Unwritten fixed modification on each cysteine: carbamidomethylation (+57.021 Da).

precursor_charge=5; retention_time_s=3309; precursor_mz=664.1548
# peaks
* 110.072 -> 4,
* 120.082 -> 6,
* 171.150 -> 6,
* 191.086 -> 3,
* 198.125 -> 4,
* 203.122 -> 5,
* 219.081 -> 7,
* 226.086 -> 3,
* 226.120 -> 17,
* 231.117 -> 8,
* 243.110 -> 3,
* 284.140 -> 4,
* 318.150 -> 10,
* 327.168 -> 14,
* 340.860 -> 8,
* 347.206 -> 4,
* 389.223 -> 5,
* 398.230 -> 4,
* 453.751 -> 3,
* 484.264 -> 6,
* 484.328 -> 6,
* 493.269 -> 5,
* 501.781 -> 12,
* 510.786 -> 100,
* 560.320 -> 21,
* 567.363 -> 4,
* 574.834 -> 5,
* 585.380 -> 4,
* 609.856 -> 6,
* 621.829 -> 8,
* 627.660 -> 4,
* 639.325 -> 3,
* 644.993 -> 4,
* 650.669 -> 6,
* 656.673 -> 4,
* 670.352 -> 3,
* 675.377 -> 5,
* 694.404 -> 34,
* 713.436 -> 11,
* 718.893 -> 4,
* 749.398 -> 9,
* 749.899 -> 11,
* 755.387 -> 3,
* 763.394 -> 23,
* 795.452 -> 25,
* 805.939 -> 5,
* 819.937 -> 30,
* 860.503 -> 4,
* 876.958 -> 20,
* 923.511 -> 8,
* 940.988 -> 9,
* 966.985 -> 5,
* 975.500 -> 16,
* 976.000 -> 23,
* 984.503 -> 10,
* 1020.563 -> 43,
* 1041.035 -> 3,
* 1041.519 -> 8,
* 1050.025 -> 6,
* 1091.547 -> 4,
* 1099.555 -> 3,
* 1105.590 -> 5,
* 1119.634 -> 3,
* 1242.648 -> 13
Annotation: 110.072: immonium H, 120.082: immonium F, 191.086: SM-CO internal, 198.125: PQ-CO internal, 203.122: MV-CO internal, 219.081: SM internal, 226.120: PQ internal, 231.117: MV internal, 243.110: NQ internal, 284.140: PW internal, 318.150: SMV internal, 327.168: PQT internal, 340.860: y9+++, 347.206: y3, 389.223: y7-H2O++, 398.230: y7++, 453.751: y8-NH3++, 484.264: y4, 484.328: b4, 501.781: y9-H2O++, 510.786: y9++, 560.320: y10++, 567.363: b5-H2O, 585.380: b5, 609.856: y11++, 621.829: b10++, 627.660: b15+++, 639.325: PWINQ internal, 656.673: b16+++, 670.352: b11++, 675.377: y12++, 694.404: y6, 713.436: b6, 718.893: y13++, 763.394: b12++, 795.452: y7, 819.937: b13++, 860.503: b7, 876.958: b14++, 923.511: y8, 940.988: b15++, 975.500: b16-H2O++, 976.000: b16-NH3++, 984.503: b16++, 1020.563: y9, 1041.519: b17-NH3++, 1050.025: b17++, 1099.555: b18++, 1105.590: b9, 1119.634: y10, 1242.648: b10
Candidates:
  RLTITQFMNHPWINQSMVVPQTPLHTAR | very strong
Mods: none
Chemical formula: C148H234N44O39S2
Theoretical neutral mass: 3315.7121 Da
Protein match: MAP kinase-activated protein kinase 3 (MAPKAPK3, Q16644)
Protein positions: 292-319
Precursor neutral mass: 3315.738 Da

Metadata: The sample originates from Homo sapiens. Fragmentation: HCD.